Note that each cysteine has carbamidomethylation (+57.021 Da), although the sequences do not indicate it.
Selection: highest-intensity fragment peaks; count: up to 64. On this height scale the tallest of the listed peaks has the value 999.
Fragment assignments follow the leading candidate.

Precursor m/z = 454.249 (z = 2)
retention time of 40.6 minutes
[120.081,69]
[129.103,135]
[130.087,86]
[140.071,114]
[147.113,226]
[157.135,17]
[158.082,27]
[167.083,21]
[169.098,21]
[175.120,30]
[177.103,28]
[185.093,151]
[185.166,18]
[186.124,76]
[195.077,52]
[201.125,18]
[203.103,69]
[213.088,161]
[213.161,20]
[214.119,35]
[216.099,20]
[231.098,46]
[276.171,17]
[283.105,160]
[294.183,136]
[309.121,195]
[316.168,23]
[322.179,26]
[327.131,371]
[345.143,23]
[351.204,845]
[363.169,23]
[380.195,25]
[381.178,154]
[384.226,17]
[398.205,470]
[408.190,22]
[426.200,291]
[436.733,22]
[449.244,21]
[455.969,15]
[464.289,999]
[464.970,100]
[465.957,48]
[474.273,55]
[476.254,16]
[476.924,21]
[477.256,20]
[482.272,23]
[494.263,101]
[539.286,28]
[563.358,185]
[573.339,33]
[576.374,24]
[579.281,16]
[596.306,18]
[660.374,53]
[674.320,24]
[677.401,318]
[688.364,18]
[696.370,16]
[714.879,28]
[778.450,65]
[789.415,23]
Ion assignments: imm F (120.081); y1-18 (129.103); y1-17 (130.087); y1 (147.113); internal VL-28 (185.166); internal NV-28 (186.124); a2 (203.103); b2-18 (213.088); internal VL (213.161); internal NV (214.119); internal TN (216.099); b2 (231.098); y2-18 (276.171); y2 (294.183); b3-18 (327.131); b3 (345.143); y3 (351.204); internal NVLG (384.226); b4-18 (426.200); y4 (464.289); b5-18 (539.286); y5 (563.358); b6-18 (596.306); y6-17 (660.374); y6 (677.401); y7 (778.450)
Leading candidate: ETNVLGFK, probability 99%
Elemental formula: C41H66N10O13; Observed mass: 906.483 Da; Stretches of unproven order: none

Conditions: The sample analysed here came from Homo sapiens. MS2 fragmentation method: HCD.